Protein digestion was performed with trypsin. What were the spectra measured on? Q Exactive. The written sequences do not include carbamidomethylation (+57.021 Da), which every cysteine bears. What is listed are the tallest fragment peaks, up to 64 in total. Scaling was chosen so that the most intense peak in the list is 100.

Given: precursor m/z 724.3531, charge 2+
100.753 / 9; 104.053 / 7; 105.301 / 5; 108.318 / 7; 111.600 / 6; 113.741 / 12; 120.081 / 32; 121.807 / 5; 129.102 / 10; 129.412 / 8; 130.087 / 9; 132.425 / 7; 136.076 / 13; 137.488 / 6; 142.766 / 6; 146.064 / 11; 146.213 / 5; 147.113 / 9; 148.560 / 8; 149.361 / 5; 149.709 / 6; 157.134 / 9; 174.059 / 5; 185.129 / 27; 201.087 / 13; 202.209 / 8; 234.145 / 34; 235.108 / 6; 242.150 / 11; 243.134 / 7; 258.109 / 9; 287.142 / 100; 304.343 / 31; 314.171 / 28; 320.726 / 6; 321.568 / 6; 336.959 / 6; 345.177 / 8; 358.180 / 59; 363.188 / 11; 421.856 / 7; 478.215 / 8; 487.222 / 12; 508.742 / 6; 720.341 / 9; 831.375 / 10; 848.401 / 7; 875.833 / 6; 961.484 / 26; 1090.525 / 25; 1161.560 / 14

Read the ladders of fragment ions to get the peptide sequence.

The neutral mass is 1446.692 Da for the 2+ precursor at m/z 724.3531.

y ladder as read from the C-terminus, with water plus a proton (19.018) as the base:
y1 147.113: +128.095 = K
y2 234.145: +87.032 = S
y3 363.188: +129.043 = E
y4 478.215: +115.027 = D
y6 720.341: +242.126 = perhaps E + L/I, or K + N (order unknown)
y7 848.401: +128.060 = Q
y8 961.484: +113.083 = L/I
y9 1090.525: +129.041 = E
y10 1161.560: +71.035 = A
Spacing between the final y ion and MH+: 286.14 = residues left unassigned

Take a proton (1.007) as the start and read the b series from the N-terminus:
b1 174.059: +173.052 = M with the terminal +42.01
b2 287.142: +113.083 = L/I
b3 358.180: +71.038 = A
b4 487.222: +129.042 = E

Partial sequence: [Acetyl]-MLAELQ[242.126 Da]DESK. L is written for L/I.

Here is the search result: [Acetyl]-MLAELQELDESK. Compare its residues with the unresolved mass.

242.126: EL, 242.127 by calculation
Whole peptide: calculated 1446.691 Da, measured 1446.692.

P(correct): 0.99
Matched peaks:
147.113: y1
234.145: y2
363.188: y3
478.215: y4
720.341: y6
848.401: y7
961.484: y8
1090.525: y9
1161.560: y10
174.059: b1
287.142: b2
358.180: b3
487.222: b4
129.102: y1-H2O
130.087: y1-NH3
345.177: y3-H2O
831.375: y7-NH3
146.064: a1
157.134: LA-CO internal
185.129: LA internal
201.087: AE internal
242.150: LQ internal
243.134: EL internal
258.109: QE internal
314.171: LAE internal
104.053: immonium M